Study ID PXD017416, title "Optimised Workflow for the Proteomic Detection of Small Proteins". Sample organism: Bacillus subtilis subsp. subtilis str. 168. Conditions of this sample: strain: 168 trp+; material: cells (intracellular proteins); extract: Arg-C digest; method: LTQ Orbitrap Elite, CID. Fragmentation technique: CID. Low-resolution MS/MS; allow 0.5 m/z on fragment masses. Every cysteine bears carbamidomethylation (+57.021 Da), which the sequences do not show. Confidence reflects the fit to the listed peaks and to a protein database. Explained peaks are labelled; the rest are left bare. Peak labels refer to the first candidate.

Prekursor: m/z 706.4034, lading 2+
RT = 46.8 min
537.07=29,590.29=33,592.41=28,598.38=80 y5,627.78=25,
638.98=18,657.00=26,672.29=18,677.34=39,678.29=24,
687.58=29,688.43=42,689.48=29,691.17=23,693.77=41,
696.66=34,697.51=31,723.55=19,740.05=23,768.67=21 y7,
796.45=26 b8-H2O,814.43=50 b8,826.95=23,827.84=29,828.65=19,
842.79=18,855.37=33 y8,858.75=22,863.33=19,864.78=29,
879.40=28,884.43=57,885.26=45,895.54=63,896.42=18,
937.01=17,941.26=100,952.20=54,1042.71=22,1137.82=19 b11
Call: NTLDISAVPILKQ [0.75]
Neutral mass: 1410.792 Da